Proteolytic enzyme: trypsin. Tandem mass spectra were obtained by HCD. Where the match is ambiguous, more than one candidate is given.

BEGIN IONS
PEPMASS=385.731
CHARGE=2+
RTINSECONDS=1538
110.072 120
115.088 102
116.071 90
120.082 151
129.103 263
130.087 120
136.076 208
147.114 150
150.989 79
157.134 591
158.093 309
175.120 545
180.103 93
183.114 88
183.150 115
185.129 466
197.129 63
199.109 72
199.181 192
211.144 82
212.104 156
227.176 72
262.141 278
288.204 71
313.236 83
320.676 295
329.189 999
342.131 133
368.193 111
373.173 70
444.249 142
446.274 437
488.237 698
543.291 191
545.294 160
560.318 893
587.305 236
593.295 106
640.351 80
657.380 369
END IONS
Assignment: LPNGTIR [near certain, 99%]
PTMs: none
Calculated mass: 769.4446 Da
Bond coverage: 5 of 6
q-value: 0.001
Order not shown by the fragments: G4-T5
Marked peaks:
y1-NH3: 158.093
y1: 175.120
a2: 183.150
b2: 211.144
PN internal: 212.104
y2: 288.204
y6-NH3++: 320.676
y6++: 329.189
y4: 446.274
y5-NH3: 543.291
y5: 560.318
y6-NH3: 640.351